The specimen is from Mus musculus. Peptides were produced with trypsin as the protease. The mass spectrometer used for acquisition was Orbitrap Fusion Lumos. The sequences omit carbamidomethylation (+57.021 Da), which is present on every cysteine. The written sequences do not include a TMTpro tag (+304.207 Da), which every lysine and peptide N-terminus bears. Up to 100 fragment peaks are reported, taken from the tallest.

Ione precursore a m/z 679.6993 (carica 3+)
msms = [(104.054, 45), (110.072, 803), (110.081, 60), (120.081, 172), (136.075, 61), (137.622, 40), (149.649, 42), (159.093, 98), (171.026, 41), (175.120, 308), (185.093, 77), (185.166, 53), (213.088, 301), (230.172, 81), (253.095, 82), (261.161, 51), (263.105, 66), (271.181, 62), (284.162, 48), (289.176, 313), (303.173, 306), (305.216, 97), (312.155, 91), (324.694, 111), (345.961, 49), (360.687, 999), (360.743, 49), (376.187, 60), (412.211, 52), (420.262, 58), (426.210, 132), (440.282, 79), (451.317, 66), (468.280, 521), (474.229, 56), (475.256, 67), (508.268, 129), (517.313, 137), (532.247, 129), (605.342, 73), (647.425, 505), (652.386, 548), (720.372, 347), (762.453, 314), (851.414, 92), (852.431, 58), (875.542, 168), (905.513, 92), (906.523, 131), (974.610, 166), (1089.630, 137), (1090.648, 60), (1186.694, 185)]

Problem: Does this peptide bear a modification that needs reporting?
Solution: The answer is no.

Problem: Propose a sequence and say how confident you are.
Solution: YHDMPDVIDFLVLR
How sure: 99%

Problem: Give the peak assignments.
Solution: imm(M) at 104.054 | imm(H) at 110.072 | imm(F) at 120.081 | imm(Y) at 136.075 | y1 at 175.120 | internal PD-28 at 185.093 | internal PD at 213.088 | internal HD at 253.095 | internal FL at 261.161 | internal DF at 263.105 | y2-17 at 271.181 | b2(2+) at 303.173 | cleaved tag at 305.216 | internal PDV at 312.155 | b3(2+) at 360.687 | internal IDF at 376.187 | b4(2+) at 426.210 | a1 at 440.282 | b1 at 468.280 | internal VIDF at 475.256 | b6(2+) at 532.247 | b2 at 605.342 | y5 at 647.425 | b3 at 720.372 | y6 at 762.453 | b4 at 851.414 | y7 at 875.542 | y8 at 974.610 | y9 at 1089.630 | y10 at 1186.694

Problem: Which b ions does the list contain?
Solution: b1, b2, b3, b4 and b6.